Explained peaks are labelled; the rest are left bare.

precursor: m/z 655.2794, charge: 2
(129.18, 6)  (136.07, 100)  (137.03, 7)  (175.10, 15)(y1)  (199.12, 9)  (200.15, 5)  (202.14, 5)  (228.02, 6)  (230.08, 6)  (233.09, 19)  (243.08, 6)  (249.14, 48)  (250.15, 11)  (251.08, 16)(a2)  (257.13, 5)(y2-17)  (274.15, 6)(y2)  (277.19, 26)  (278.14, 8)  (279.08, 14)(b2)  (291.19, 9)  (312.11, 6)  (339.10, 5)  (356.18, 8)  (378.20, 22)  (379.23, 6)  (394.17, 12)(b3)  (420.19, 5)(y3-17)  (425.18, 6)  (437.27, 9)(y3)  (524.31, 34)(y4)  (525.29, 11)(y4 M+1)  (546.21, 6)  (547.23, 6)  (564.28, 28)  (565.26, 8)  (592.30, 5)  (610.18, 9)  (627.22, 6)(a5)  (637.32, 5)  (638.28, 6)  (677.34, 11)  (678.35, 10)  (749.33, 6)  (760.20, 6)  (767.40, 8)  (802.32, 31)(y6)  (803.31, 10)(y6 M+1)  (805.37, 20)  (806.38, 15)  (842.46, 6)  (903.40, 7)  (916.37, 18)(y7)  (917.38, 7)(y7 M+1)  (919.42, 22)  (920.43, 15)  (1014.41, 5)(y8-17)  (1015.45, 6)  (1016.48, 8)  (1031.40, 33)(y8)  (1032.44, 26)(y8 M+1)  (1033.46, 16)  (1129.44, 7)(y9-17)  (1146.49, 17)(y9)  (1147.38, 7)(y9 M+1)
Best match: YDDNFMSYVR
Certainty: 0.99
Mods: none | Formula: C58H80N14O19S | Explained intensity: 35% | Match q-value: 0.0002 | Organism: Trichodesmium erythraeum | Residues whose order the peaks leave open: F5-M6

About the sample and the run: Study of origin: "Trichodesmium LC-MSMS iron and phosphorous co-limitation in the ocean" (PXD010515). Sampled organism(s): Trichodesmium erythraeum IMS101. Sample conditions: strain: IMS101. Digestion protease: trypsin. MS/MS acquired on Orbitrap Fusion. MS2 resolution: low (0.5 m/z tolerance).